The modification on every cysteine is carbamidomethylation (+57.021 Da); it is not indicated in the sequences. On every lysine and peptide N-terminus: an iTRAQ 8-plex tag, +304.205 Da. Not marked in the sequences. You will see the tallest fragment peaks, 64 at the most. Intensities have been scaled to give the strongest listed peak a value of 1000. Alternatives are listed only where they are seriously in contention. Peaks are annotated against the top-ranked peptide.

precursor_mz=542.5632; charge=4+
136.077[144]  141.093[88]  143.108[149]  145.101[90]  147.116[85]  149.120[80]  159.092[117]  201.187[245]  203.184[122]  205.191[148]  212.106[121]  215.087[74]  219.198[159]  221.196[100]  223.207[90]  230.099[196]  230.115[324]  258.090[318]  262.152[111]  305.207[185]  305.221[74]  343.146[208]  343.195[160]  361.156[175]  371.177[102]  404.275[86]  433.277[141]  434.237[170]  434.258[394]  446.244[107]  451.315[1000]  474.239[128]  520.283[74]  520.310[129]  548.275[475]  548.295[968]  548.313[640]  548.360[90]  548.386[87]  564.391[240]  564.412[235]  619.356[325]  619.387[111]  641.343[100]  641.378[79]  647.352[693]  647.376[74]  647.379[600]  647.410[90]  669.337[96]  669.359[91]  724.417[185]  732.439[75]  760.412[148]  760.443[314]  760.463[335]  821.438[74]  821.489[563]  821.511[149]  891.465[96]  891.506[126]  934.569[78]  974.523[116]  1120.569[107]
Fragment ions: MTQ-H2O internal at 343.146, MTQ internal at 361.156, LPC internal at 371.177, b1+ at 434.258, y1+ at 451.315, IMTQ internal at 474.239, a2+ at 520.310, b2+ at 548.295, y2+ at 564.412, b3+ at 647.376, b4+ at 760.443, y4+ at 821.489, b5+ at 891.506, y5+ at 934.569, b6-H2O+ at 974.523
Peptide: ENVIMTQILPCIK
How sure: 0.99
Chemical formula: C82[13C]14H167N23[15N]2O26S2
Matched intensity: 35%
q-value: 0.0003
Species: Felis catus
Measured neutral mass: 2166.224 Da
Stretches of unproven order: T6-I8, P10-C11

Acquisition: The sample is from Felis catus. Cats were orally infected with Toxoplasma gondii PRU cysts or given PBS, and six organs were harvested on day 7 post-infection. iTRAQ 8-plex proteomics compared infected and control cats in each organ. Conditions of this sample: time: 7 days post-infection. The proteins were cleaved with trypsin. Spectra were acquired on TripleTOF 5600.